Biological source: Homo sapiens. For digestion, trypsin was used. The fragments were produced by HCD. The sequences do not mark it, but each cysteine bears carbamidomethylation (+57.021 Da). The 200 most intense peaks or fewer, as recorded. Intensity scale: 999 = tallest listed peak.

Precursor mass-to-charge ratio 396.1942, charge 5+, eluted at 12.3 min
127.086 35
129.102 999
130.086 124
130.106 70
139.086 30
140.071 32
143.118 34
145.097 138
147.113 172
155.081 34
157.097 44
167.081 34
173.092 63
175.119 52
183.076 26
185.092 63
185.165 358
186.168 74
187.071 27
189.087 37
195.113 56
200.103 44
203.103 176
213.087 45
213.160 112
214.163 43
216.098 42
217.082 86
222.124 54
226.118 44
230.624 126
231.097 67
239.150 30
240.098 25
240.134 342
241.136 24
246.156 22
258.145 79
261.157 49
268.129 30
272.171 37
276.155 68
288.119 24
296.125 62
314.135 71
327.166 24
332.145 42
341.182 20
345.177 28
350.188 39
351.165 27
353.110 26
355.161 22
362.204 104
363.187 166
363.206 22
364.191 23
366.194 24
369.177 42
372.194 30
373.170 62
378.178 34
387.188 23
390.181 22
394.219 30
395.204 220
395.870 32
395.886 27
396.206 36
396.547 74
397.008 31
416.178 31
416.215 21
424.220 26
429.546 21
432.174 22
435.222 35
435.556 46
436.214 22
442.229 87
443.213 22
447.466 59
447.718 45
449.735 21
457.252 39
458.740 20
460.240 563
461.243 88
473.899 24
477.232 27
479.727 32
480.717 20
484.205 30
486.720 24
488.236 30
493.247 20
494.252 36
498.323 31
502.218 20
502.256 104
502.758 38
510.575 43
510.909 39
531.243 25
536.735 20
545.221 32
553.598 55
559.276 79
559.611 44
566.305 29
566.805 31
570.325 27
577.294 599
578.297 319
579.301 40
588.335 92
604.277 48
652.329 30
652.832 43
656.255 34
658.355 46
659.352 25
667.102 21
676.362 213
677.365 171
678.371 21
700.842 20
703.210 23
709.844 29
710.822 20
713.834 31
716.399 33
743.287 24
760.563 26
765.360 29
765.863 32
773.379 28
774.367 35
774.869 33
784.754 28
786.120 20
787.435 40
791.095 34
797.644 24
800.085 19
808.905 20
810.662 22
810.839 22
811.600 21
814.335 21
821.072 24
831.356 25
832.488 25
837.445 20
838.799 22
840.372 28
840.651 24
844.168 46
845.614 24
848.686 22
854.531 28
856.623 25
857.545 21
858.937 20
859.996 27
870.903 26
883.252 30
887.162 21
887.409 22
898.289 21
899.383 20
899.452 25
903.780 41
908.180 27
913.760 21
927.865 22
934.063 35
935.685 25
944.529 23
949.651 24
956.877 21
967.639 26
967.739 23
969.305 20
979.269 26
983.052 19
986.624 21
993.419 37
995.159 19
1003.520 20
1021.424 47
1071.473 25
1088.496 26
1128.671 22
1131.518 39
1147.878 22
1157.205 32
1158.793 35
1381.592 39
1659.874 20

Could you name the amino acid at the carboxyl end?
Lysine [K].

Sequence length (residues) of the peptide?
Length: 18 residues.

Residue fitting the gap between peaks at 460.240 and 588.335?
Observed 128.095, residue mass 128.095, matched to lysine (K).

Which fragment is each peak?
{"147.113": "y1+ +K", "276.155": "y2+ +E", "363.187": "y3+ +S", "460.240": "y4+ +P", "230.624": "y4++", "588.335": "y5+ +K", "716.399": "y6+ +Q", "787.435": "y7+ +A", "394.219": "y7++", "458.740": "y8++ +E", "502.256": "y9++ +S", "566.305": "y10++ +K", "416.215": "y11+++ +D", "652.329": "y12++ +G", "435.222": "y12+++", "709.844": "y13++ +N(deam)", "774.367": "y14++ +E", "173.092": "b2+ +AT", "559.276": "b5+ +EKE", "531.243": "b10++", "129.102": "y1-H2O+", "130.086": "y1-NH3+", "258.145": "y2-H2O+", "345.177": "y3-H2O+", "442.229": "y4-H2O+", "443.213": "y4-NH3+", "570.325": "y5-H2O+", "350.188": "y6-NH3++", "899.452": "y8-NH3+", "449.735": "y8-H2O++", "493.247": "y9-H2O++", "700.842": "y13-H2O++", "765.360": "y14-H2O++", "155.081": "b2-H2O+", "145.097": "a2+", "288.119": "internal SEA", "296.125": "internal PSE-H2O", "314.135": "internal PSE", "355.161": "internal KEN(deam)-H2O", "369.177": "internal EKE-H2O", "373.170": "internal KEN(deam)", "387.188": "internal EKE", "416.178": "internal N(deam)GDK", "488.236": "internal TEKE", "502.218": "internal EKEN(deam)", "130.106": "y1-H2O+ M+1", "364.191": "y3+ M+1", "435.556": "y12+++ M+1", "461.243": "y4+ M+1", "502.758": "y9++ M+1", "566.805": "y10++ M+1", "652.832": "y12++ M+1", "765.863": "y14-H2O++ M+1", "774.869": "y14++ M+1"}

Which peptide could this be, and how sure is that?
1) ATEKEN(deam)GDKSEAQKPSEK, probability 0.99

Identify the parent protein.
Hypoxia up-regulated protein 1 (HYOU1, Q9Y4L1), residues 652 to 669.